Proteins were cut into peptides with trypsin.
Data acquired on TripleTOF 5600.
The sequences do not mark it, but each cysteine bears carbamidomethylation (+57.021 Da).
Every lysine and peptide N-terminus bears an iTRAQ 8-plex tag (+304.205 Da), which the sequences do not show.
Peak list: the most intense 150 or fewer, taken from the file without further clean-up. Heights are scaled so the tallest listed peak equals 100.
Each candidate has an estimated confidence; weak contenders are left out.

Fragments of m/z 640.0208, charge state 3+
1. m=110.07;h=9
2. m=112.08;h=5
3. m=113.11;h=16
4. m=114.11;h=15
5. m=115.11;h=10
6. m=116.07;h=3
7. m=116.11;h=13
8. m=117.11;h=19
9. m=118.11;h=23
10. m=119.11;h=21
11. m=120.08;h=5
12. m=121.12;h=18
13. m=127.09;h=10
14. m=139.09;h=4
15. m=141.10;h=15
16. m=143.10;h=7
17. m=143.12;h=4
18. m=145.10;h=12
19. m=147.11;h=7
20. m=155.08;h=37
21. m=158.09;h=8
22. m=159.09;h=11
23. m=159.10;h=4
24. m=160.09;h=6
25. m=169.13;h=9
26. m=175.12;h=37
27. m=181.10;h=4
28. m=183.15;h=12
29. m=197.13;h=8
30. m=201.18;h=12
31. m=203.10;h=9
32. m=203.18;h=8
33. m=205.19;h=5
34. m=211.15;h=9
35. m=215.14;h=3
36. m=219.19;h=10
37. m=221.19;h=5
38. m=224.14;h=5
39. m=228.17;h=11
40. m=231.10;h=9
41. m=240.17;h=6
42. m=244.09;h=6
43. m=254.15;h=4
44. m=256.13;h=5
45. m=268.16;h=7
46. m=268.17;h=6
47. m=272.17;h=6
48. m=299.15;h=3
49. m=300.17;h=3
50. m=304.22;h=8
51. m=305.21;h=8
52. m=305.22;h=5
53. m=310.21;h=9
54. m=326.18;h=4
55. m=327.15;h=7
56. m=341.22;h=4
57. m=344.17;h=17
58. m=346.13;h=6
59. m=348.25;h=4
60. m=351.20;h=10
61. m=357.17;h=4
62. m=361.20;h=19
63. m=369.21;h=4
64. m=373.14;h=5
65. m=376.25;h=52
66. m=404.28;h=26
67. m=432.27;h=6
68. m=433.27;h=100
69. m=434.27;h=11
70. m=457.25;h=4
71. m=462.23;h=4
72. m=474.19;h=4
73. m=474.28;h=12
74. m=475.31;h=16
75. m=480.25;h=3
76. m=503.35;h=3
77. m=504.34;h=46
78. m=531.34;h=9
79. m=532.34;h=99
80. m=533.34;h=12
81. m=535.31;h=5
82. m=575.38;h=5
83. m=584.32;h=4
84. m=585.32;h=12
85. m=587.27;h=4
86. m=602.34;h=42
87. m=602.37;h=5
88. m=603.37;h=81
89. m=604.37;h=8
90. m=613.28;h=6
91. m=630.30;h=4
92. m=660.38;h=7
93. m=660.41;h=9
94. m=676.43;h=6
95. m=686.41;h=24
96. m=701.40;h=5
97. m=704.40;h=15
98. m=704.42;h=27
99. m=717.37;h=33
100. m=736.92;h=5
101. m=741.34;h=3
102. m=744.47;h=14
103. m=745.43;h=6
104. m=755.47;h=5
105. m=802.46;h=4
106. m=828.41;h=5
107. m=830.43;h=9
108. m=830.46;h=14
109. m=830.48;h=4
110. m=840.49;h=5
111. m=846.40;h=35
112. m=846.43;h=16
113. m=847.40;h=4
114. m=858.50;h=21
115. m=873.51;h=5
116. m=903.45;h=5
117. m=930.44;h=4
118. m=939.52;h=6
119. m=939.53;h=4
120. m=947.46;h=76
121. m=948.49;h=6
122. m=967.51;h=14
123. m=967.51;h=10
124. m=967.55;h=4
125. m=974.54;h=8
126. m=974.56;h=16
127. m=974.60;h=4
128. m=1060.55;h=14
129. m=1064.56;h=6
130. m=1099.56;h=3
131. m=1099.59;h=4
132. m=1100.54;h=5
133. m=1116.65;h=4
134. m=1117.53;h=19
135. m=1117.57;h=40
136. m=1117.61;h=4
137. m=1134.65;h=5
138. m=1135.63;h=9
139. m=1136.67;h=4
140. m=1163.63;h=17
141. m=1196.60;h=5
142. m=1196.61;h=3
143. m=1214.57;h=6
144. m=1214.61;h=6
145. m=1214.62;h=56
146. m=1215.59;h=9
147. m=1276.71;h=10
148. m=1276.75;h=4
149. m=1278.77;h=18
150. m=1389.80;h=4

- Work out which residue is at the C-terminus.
  R (arginine).

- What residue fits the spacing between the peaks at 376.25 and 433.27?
  The spacing comes out at 57.02. That corresponds to glycine (G), residue mass 57.02.

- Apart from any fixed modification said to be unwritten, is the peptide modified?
  The answer is no.

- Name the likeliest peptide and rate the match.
  AGVATPGLTEDQLWR
Reliability: fairly confident, 90%
Alternatives: n/a

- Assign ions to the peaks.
  * 113.11 = reporter
* 114.11 = reporter
* 115.11 = reporter
* 116.11 = reporter
* 117.11 = reporter
* 118.11 = reporter
* 119.11 = reporter
* 121.12 = reporter
* 127.09 = internal PG-28
* 155.08 = internal PG
* 158.09 = y1-17
* 159.09 = Imm-W
* 175.12 = y1
* 197.13 = internal LT-18
* 203.10 = internal TE-28
* 215.14 = internal LT
* 231.10 = internal TE
* 244.09 = internal DQ
* 256.13 = internal TPG
* 268.16 = internal PGL
* 344.17 = y2-17
* 346.13 = internal TED
* 348.25 = a1
* 361.20 = y2
* 369.21 = internal VATP
* 376.25 = b1
* 433.27 = b2
* 434.27 = b2 isotope
* 457.25 = y3-17
* 474.28 = y3
* 504.34 = a3
* 532.34 = b3
* 533.34 = b3 isotope
* 575.38 = a4
* 585.32 = y4-17
* 602.34 = y4
* 603.37 = b4
* 604.37 = b4 isotope
* 613.28 = internal PGLTED
* 686.41 = b5-18
* 704.42 = b5
* 717.37 = y5
* 828.41 = y6-18
* 840.49 = b7-18
* 846.40 = y6
* 847.40 = y6 isotope
* 858.50 = b7
* 930.44 = y7-17
* 947.46 = y7
* 1060.55 = y8
* 1099.56 = y9-18
* 1100.54 = y9-17
* 1117.57 = y9
* 1196.60 = y10-18
* 1214.62 = y10

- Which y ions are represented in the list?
  y1, y2, y3, y4, y5, y6, y7, y8, y9 and y10.

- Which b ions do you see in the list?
  b1, b2, b3, b4, b5 and b7.

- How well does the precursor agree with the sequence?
  The calculated m/z comes out at 640.0160, for an error of +7.4 ppm.